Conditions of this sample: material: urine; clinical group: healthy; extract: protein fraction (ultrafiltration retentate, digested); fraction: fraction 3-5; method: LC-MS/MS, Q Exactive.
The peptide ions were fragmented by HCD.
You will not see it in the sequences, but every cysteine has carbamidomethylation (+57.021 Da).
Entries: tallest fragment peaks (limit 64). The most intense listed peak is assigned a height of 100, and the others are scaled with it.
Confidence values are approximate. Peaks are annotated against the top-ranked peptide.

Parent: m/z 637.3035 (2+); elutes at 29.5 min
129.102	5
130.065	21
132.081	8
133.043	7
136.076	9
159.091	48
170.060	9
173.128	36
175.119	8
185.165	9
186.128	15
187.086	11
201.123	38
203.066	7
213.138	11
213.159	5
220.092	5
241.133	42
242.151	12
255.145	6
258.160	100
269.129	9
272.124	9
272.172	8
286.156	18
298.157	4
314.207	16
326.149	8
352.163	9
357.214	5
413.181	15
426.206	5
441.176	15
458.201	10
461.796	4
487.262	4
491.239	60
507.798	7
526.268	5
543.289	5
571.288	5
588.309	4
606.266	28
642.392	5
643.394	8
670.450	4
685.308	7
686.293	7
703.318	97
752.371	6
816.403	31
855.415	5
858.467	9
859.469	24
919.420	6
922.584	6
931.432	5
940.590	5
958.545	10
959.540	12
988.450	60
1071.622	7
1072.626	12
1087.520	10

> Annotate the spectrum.
mz,ion
491.239,y4+
606.266,y5+ +N[+0.9840]
703.318,y6+ +P
352.163,y6++
816.403,y7+ +L
931.432,y8+ +D
988.450,y9+ +G
1087.520,y10+ +V
286.156,b2+ +WV
458.201,b4+ +GD
571.288,b5+ +L
686.293,y6-NH3+
258.160,a2+
543.289,a5+
272.124,internal-VGD
426.206,internal-PN[+0.9840]GR
133.043,immonium C(cam)
159.091,immonium W

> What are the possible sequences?
WVGDLPN[+0.9840]GRVC
Confidence in the match: 0.99

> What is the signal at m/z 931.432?
m/z 931.432 is y8+: the last 8 residues (DLPNGRVC), charge 1+.

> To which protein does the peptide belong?
Mucin-like protein 1 (MUCL1, Q96DR8), residues 79 to 89.